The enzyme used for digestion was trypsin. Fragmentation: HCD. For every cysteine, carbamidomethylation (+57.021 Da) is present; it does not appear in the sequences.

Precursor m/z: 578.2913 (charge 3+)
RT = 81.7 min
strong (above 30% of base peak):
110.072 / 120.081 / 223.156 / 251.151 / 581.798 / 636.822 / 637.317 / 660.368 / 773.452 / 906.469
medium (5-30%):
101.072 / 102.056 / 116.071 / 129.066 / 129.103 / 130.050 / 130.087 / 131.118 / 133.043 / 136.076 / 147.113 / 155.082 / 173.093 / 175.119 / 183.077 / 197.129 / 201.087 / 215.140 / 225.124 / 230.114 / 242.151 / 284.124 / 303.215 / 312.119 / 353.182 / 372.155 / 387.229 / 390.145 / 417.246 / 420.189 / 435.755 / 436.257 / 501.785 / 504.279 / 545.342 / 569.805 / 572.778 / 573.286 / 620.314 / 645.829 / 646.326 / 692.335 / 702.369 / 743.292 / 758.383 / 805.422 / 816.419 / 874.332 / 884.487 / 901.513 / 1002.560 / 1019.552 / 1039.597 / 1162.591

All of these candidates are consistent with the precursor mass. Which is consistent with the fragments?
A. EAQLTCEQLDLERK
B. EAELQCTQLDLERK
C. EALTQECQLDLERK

Best fit: B
Matched fragment ions of the b and y series: 9 for A, 14 for B and 8 for C.

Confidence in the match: 99%
Annotated peaks: {"y10-NH3(2+)": 637.317, "y5": 660.368, "y6": 773.452, "y9(2+)": 581.798, "y10-H2O(2+)": 636.822, "b2-H2O": 183.077, "a1": 102.056, "y4": 545.342, "y8": 1002.560, "a2": 173.093, "y7": 901.513, "y9": 1162.591, "b3-H2O": 312.119, "y11(2+)": 702.369, "y1": 147.113, "y6(2+)": 387.229, "imm Q": 101.072, "int. LQ": 242.151, "y1-H2O": 129.103, "y2": 303.215, "b2": 201.087, "y10(2+) isotope": 646.326, "y10(2+)": 645.829, "y8(2+)": 501.785, "y9-NH3(2+)": 573.286, "y7-NH3": 884.487, "int. QCT": 390.145, "y1-NH3": 130.087, "int. TQ": 230.114, "y12-NH3(2+)": 758.383, "imm C(cam)": 133.043}